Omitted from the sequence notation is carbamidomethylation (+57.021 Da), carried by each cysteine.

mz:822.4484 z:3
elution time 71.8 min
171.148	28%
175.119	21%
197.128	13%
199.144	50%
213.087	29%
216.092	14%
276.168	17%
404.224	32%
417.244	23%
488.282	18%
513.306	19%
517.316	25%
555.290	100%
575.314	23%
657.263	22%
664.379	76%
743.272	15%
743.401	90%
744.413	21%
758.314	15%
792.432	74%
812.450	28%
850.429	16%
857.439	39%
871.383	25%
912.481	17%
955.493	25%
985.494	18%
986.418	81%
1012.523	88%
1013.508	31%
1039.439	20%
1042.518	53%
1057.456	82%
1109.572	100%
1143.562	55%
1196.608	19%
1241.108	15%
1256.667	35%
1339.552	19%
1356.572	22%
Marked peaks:
y5: 417.244
y6 +A: 488.282
y7 +S: 575.314
y9 +PA: 743.401
y10 +N: 857.439
y11 +Q: 985.494
y12 +G: 1042.518
y13 +T: 1143.562
y14 +I: 1256.667
b2 +VV: 199.144
b5 +VSQ: 513.306
b8 +VAE: 812.450
a2: 171.148
Potential peptides:
#1 VVVSQVAELGGAVITGQNPASAGGVGK 90%
Formula: C106H181N31O36
Calculated monoisotopic mass: 2464.3286 Da
Precursor mass error: -2.1 ppm
Bond coverage: 12 of 26
From protein: D-lactate dehydratase (ASPBRDRAFT_55425, A0A1L9UKH0)
Precursor neutral mass: 2464.323 Da
Stretches of unproven order: V3-Q5, V6-E8, L9-V13, P19-A20, G23-K27

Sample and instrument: Sample origin: Aspergillus brasiliensis CBS 101740. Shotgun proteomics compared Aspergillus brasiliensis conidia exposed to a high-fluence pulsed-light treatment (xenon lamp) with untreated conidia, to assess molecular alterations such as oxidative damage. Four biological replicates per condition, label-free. Sample conditions: strain: CBS 101740; material: conidia; treatment: pulsed light; dose: 1.24 J/cm2. Proteolysis: trypsin. The instrument in this experiment was Q Exactive HF.